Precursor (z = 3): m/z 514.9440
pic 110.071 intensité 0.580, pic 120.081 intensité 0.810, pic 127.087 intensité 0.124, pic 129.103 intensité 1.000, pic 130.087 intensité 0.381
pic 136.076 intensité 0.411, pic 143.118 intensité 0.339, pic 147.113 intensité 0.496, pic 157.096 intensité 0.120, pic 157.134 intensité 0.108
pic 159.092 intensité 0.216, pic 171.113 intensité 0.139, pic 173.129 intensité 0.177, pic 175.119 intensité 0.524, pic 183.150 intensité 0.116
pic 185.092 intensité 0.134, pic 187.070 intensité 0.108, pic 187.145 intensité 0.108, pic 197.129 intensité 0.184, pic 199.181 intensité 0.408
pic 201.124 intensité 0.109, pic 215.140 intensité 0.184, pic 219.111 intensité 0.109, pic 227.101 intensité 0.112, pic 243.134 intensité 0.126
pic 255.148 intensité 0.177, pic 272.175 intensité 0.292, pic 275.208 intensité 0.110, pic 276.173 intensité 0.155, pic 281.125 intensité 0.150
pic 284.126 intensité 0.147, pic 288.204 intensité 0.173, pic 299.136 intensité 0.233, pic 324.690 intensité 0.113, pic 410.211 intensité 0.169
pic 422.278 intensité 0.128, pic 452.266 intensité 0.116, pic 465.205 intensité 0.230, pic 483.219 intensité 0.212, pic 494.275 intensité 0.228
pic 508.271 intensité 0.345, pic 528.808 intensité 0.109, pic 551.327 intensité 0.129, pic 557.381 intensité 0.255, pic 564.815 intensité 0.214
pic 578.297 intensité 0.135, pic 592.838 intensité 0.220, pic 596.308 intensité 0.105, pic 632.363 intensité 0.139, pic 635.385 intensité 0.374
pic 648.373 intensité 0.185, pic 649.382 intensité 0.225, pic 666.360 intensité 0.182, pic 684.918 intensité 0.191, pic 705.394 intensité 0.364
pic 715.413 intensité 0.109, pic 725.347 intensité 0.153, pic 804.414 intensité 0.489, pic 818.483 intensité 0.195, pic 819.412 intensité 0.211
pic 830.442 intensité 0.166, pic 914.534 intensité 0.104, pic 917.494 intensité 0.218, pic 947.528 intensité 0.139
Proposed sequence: PSNPSIELGPEFKK (99%)
Modified residues: none
Formula: C70H111N17O22
Calculated monoisotopic mass: 1541.8090 Da
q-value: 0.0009
Observed mass: 1541.810 Da
Termini: one end was not made by the enzyme
Order not fixed by the main ion series: P1-S2, P4-S5, P10-E11
Peak assignments:
pic 110.071 intensité 0.580 <?>, pic 120.081 intensité 0.810 <imm(F)>, pic 127.087 intensité 0.124 <?>, pic 129.103 intensité 1.000 <y1-H2O>, pic 130.087 intensité 0.381 <y1-NH3>
pic 136.076 intensité 0.411 <?>, pic 143.118 intensité 0.339 <?>, pic 147.113 intensité 0.496 <y1>, pic 157.096 intensité 0.120 <a2>, pic 157.134 intensité 0.108 <?>
pic 159.092 intensité 0.216 <?>, pic 171.113 intensité 0.139 <?>, pic 173.129 intensité 0.177 <?>, pic 175.119 intensité 0.524 <?>, pic 183.150 intensité 0.116 <?>
pic 185.092 intensité 0.134 <b2>, pic 187.070 intensité 0.108 <?>, pic 187.145 intensité 0.108 <?>, pic 197.129 intensité 0.184 <?>, pic 199.181 intensité 0.408 <?>
pic 201.124 intensité 0.109 <?>, pic 215.140 intensité 0.184 <?>, pic 219.111 intensité 0.109 <?>, pic 227.101 intensité 0.112 <?>, pic 243.134 intensité 0.126 <?>
pic 255.148 intensité 0.177 <?>, pic 272.175 intensité 0.292 <?>, pic 275.208 intensité 0.110 <y2>, pic 276.173 intensité 0.155 <?>, pic 281.125 intensité 0.150 <b3-H2O>
pic 284.126 intensité 0.147 <int(GPE)>, pic 288.204 intensité 0.173 <?>, pic 299.136 intensité 0.233 <b3>, pic 324.690 intensité 0.113 <y5(2+)>, pic 410.211 intensité 0.169 <?>
pic 422.278 intensité 0.128 <y3>, pic 452.266 intensité 0.116 <?>, pic 465.205 intensité 0.230 <b5-H2O>, pic 483.219 intensité 0.212 <b5>, pic 494.275 intensité 0.228 <?>
pic 508.271 intensité 0.345 <?>, pic 528.808 intensité 0.109 <?>, pic 551.327 intensité 0.129 <?>, pic 557.381 intensité 0.255 <?>, pic 564.815 intensité 0.214 <?>
pic 578.297 intensité 0.135 <b6-H2O>, pic 592.838 intensité 0.220 <?>, pic 596.308 intensité 0.105 <b6>, pic 632.363 intensité 0.139 <?>, pic 635.385 intensité 0.374 <?>
pic 648.373 intensité 0.185 <y5>, pic 649.382 intensité 0.225 <?>, pic 666.360 intensité 0.182 <?>, pic 684.918 intensité 0.191 <?>, pic 705.394 intensité 0.364 <y6>
pic 715.413 intensité 0.109 <?>, pic 725.347 intensité 0.153 <b7>, pic 804.414 intensité 0.489 <?>, pic 818.483 intensité 0.195 <y7>, pic 819.412 intensité 0.211 <?>
pic 830.442 intensité 0.166 <?>, pic 914.534 intensité 0.104 <?>, pic 917.494 intensité 0.218 <?>, pic 947.528 intensité 0.139 <y8>

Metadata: Cleaved with trypsin. Peptide fragmentation: HCD.